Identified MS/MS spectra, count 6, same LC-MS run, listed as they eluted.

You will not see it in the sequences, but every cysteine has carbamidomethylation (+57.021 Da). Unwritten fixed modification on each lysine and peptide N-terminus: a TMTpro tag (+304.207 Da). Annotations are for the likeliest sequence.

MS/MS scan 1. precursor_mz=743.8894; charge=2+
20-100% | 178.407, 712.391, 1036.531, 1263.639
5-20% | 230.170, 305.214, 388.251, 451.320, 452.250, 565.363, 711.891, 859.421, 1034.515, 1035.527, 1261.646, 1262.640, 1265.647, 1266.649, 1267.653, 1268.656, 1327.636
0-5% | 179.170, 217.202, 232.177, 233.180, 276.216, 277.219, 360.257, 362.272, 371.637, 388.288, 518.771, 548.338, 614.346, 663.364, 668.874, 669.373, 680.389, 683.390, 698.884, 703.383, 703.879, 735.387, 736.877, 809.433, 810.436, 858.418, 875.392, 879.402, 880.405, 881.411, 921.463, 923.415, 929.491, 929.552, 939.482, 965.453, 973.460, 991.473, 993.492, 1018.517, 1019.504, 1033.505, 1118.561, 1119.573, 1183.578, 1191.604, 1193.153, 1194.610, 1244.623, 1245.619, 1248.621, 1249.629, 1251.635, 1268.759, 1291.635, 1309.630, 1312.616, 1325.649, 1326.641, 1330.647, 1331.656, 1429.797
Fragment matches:
mz,ion
451.32,y1 +K
565.36,y2 +N
680.39,y3 +D
809.43,y4 +E
1035.53,y6 +PE
452.25,b1 +M(+15.99)
548.34,y2-NH3
663.36,y3-NH3
614.35,b3-CH4SO
858.42,b5-CH4SO
711.89,precursor-CH4SO(2+)
305.21,tag ion
Best candidate: M(+15.99)PEEDNK (prob. 90%)
Precursor mass error: +0.8 ppm
Precursor neutral mass: 1485.764 Da

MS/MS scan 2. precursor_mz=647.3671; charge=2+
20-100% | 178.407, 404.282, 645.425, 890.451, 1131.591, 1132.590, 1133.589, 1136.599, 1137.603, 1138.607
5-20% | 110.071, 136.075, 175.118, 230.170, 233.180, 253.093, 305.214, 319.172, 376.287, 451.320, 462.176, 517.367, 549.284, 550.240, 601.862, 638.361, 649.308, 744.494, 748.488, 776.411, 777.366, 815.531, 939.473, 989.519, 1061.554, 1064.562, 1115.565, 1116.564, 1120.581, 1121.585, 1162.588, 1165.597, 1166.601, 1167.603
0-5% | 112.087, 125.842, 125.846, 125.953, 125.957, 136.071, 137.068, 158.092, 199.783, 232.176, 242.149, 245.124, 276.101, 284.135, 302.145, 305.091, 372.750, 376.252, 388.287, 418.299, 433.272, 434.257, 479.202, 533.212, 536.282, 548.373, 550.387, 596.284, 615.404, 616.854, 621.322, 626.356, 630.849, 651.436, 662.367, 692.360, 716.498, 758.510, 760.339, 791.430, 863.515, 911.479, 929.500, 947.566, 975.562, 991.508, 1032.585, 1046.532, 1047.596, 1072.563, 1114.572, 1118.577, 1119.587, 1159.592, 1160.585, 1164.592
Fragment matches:
mz,ion
175.12,y1 +R
319.17,y3 +GS
479.20,y4 +C
550.24,y5 +A
649.31,y6 +V
777.37,y7 +Q
890.45,y8 +I
404.28,b1 +V
517.37,b2 +I
645.43,b3 +Q
744.49,b4 +V
815.53,b5 +A
975.56,b6 +C
1032.59,b7 +G
158.09,y1-NH3
245.12,y2-NH3
302.15,y3-NH3
462.18,y4-NH3
533.21,y5-NH3
760.34,y7-NH3
376.29,a1
716.50,a4
947.57,a6
638.36,precursor-H2O(2+)
305.09,int CGS
112.09,R-NH3 immonium
305.21,tag ion
Best candidate: VIQVACGSR (prob. 99%)
Precursor mass error: +0.1 ppm
Precursor neutral mass: 1292.720 Da

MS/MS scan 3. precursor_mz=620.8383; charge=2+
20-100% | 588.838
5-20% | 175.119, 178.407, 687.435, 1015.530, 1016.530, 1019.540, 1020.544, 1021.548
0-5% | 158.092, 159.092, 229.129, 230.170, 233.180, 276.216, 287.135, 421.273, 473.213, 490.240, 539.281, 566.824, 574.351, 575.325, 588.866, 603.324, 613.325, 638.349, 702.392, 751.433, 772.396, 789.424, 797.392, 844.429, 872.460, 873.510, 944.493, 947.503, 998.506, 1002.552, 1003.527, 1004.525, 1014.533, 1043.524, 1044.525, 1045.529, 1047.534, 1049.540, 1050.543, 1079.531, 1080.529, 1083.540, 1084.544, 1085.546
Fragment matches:
mz,ion
175.12,y1 +R
490.24,y3 +WE
603.32,y4 +I
702.39,y5 +V
789.42,y6 +S
539.28,b2 +M(+15.99)S
638.35,b3 +V
751.43,b4 +I
158.09,y1-NH3
287.14,y2-NH3
473.21,y3-NH3
772.40,y6-NH3
574.35,b3-CH4SO
687.44,b4-CH4SO
873.51,b5-CH4SO
1002.55,b6-CH4SO
588.84,precursor-CH4SO(2+)
159.09,W immonium
Best candidate: M(+15.99)SVIWER (prob. 90%)
Precursor mass error: +1.1 ppm
Precursor neutral mass: 1239.662 Da

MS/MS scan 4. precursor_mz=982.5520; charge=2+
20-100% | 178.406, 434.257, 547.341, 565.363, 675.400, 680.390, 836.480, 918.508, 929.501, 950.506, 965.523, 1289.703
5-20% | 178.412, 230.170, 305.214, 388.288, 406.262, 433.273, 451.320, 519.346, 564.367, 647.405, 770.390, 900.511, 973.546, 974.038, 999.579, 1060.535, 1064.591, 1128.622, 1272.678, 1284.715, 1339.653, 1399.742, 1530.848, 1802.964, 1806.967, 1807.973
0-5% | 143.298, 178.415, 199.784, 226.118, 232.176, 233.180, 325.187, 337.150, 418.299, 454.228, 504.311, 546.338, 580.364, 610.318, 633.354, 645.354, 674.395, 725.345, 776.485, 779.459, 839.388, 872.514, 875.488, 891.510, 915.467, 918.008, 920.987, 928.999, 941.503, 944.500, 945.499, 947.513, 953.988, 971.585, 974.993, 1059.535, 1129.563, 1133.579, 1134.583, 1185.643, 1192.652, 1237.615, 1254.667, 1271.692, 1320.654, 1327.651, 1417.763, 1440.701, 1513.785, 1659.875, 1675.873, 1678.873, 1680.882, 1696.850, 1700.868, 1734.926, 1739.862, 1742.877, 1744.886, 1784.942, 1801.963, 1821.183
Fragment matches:
mz,ion
451.32,y1 +K
565.36,y2 +N
680.39,y3 +D
779.46,y4 +V
836.48,y5 +G
965.52,y6 +E
1064.59,y7 +V
1192.65,y8 +Q
1289.70,y9 +P
645.35,y9(2+)
1417.76,y10 +Q
1530.85,y11 +L
434.26,b1 +E
547.34,b2 +L
675.40,b3 +Q
900.51,b5 +PQ
999.58,b6 +V
1128.62,b7 +E
1185.64,b8 +G
1284.72,b9 +V
1399.74,b10 +D
1513.79,b11 +N
947.51,y6-H2O
1271.69,y9-H2O
1272.68,y9-NH3
406.26,a1
519.35,a2
647.41,a3
872.51,a5
971.59,a6
973.55,precursor-H2O(2+)
974.04,precursor-NH3(2+)
226.12,int QP
325.19,int PQV
454.23,int PQVE
610.32,int PQVEGV
305.21,tag ion
Best candidate: ELQPQVEGVDNK (prob. 99%)
Precursor mass error: +1.2 ppm
Precursor neutral mass: 1963.089 Da

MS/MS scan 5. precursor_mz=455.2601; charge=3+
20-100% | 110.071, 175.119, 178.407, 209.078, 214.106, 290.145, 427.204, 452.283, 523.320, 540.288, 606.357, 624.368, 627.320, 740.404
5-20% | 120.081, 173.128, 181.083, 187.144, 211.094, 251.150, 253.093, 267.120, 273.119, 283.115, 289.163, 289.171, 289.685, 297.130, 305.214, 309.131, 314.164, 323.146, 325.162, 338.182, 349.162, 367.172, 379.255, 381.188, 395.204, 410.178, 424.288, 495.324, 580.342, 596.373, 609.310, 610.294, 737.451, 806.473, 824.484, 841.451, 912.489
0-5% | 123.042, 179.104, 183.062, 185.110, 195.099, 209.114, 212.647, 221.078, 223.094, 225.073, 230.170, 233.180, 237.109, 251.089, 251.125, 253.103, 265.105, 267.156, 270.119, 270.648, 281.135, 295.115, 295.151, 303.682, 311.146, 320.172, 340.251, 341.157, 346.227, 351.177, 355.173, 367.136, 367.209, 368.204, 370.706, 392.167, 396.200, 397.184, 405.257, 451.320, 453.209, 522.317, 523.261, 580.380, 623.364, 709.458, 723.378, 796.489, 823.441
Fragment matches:
mz,ion
175.12,y1 +R
290.15,y2 +D
427.20,y3 +H
214.11,y3(2+)
540.29,y4 +L
270.65,y4(2+)
627.32,y5 +S
314.16,y5(2+)
740.40,y6 +L
370.71,y6(2+)
841.45,y7 +T
912.49,y8 +A
452.28,b1 +F
523.32,b2 +A
624.37,b3 +T
737.45,b4 +L
824.48,b5 +S
273.12,y2-NH3
410.18,y3-NH3
523.26,y4-NH3
609.31,y5-H2O
610.29,y5-NH3
723.38,y6-NH3
823.44,y7-H2O
606.36,b3-H2O
806.47,b5-H2O
424.29,a1
495.32,a2
596.37,a3
709.46,a4
796.49,a5
251.15,int LH
253.09,int HD
320.17,int SLH-H2O
338.18,int SLH
453.21,int SLHD
110.07,H immonium
120.08,F immonium
305.21,tag ion
Best candidate: FATLSLHDR (prob. 99%)
Precursor mass error: +0.3 ppm
Precursor neutral mass: 1362.758 Da

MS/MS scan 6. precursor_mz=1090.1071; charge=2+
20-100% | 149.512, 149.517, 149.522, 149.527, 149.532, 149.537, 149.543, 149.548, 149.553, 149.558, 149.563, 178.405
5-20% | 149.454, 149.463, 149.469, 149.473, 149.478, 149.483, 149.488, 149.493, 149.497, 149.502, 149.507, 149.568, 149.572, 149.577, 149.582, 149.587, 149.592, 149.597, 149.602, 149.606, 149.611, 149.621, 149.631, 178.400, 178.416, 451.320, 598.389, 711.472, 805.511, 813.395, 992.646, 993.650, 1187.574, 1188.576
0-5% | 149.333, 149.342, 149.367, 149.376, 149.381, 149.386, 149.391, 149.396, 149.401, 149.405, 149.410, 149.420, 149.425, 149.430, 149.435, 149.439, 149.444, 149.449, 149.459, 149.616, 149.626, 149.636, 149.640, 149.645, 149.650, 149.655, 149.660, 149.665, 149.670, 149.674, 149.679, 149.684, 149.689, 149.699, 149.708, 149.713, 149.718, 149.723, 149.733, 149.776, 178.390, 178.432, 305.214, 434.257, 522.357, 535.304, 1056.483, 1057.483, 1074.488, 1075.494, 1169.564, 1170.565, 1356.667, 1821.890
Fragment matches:
mz,ion
451.32,y1 +K
598.39,y2 +F
711.47,y3 +L
992.65,y6 +PAL
434.26,b1 +E
535.30,b2 +T
813.40,b4 +YD
1074.49,b7 +SSS
1187.57,b8 +L
1056.48,b7-H2O
1169.56,b8-H2O
305.21,tag ion
993.65,y6 iso1
1057.48,b7-H2O iso1
1170.57,b8-H2O iso1
1188.58,b8 iso1
Best candidate: ETYDSSSLPALLFK (prob. 90%)
Precursor mass error: -3.3 ppm
Precursor neutral mass: 2178.200 Da

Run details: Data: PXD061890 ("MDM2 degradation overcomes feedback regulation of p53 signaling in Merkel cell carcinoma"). Species of origin: Homo sapiens. Protease for the digest: trypsin. Mass spectrometer Orbitrap Fusion Lumos, fragmentation HCD.